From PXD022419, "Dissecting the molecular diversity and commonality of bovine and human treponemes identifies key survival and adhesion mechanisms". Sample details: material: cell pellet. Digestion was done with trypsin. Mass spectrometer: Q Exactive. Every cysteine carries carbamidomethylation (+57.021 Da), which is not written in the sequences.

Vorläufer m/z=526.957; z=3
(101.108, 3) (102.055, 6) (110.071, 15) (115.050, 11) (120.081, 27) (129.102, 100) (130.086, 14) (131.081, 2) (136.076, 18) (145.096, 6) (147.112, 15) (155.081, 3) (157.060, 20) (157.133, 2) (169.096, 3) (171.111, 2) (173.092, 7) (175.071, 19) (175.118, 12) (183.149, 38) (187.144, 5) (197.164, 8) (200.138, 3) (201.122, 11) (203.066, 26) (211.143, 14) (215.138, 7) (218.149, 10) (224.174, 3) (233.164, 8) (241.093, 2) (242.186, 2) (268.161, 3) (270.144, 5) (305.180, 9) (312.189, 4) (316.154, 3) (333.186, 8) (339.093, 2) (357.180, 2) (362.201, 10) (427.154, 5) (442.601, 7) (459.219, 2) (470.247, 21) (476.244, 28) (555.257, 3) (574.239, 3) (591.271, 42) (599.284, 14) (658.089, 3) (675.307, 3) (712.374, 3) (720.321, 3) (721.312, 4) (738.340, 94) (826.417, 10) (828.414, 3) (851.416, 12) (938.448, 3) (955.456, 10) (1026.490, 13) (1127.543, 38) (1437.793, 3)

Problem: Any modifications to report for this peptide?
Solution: No.

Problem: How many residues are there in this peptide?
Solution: The peptide is 14 residues long.

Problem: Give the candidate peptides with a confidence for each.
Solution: {"KLPLTAENIEHSAR": "99%"}

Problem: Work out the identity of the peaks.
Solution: a1 = 101.108; imm(E) = 102.055; imm(H) = 110.071; y1 = 175.118; b4-NH3^2 = 218.149; b2-H2O = 224.174; b2 = 242.186; int. PLT = 312.189; y3 = 333.186; y4 = 470.247; y5 = 599.284; y6 = 712.374; y7 = 826.417; y8 = 955.456; y9 = 1026.490; y10 = 1127.543

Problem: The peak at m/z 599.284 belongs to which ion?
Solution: The peak at m/z 599.284 is the ion y5, which here means the last 5 residues (EHSAR), charge 1+.